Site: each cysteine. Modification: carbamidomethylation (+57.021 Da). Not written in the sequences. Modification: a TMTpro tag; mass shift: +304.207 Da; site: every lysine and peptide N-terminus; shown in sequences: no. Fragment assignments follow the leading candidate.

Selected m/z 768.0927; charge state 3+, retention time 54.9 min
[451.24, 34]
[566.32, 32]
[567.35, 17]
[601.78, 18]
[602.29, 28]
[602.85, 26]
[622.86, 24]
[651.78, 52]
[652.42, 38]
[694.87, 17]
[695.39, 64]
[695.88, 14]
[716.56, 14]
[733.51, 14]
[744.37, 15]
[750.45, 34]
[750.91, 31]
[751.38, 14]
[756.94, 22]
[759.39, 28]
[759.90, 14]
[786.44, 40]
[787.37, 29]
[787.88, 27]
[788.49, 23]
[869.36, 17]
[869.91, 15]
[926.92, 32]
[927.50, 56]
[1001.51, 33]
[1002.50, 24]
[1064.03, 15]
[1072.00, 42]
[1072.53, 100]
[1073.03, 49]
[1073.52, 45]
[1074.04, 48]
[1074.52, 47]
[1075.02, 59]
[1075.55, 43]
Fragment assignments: 451.24 y1; 566.32 y2; 786.44 y4; 1001.51 y6; 602.29 b9++; 651.78 b10++; 695.39 b11++; 759.39 b12++; 787.88 b13++; 869.36 b14++; 926.92 b15++; 1002.50 y6 M+1
Sequence: GRVELGSQAVSQGYDK, 0.90
Modified residues: only the fixed ones
Calculated mass: 2301.2574 Da
Mass error: -0.5 ppm
Matched intensity: 32%
Cleavages seen: 7 of 15
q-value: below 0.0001
Species: Streptomyces formicae
Precursor neutral mass: 2301.256 Da
Order not fixed by the main ion series: G1-A9

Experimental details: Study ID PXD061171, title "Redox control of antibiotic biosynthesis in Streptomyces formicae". Origin (species): Streptomyces formicae. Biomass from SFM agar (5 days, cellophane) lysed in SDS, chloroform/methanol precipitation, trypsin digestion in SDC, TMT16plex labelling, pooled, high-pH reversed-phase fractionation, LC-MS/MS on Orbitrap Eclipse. Recorded for this sample: material: whole-cell biomass; medium: SFM agar; time: 5 days growth. Enzyme: trypsin. Acquisition details: instrument Orbitrap Eclipse, fragmentation CID. Fragment masses are of low resolution, good to about 0.5 m/z.